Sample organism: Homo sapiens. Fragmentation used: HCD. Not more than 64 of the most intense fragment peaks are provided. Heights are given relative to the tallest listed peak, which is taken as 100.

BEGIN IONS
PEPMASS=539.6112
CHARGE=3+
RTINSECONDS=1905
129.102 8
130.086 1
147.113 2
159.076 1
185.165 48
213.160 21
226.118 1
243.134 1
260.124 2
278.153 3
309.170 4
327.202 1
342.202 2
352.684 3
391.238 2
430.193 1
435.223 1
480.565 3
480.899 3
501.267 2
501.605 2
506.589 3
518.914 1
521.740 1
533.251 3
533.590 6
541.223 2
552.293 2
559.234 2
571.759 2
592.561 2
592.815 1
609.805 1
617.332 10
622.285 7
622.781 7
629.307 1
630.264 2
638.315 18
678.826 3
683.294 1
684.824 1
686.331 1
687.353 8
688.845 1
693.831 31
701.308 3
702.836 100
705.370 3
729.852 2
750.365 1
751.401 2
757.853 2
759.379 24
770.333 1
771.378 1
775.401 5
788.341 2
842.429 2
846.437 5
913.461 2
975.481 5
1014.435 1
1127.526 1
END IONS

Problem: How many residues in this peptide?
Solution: 15 residues in total.

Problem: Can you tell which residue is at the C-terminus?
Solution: Residue: lysine (K).

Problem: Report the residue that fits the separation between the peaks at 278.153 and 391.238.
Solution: The distance between the peaks is 113.085, which fits the residue mass of leucine or isoleucine (L/I), 113.084.

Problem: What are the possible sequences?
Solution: VIEGDKEAASPELMK - 99%

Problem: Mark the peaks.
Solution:
129.102: y1-H2O
130.086: y1-NH3
147.113: y1
159.076: internal AS
185.165: a2
213.160: b2
243.134: internal IE
278.153: y2
309.170: y5²⁺
342.202: b3
352.684: y6²⁺
391.238: y3
430.193: internal EGDK
506.589: y14³⁺
552.293: y10²⁺
609.805: y11²⁺
617.332: y5
629.307: y12-H2O²⁺
638.315: y12²⁺
693.831: y13-H2O²⁺
702.836: y13²⁺
759.379: y14²⁺
775.401: y7
842.429: b8
846.437: y8
913.461: b9
975.481: y9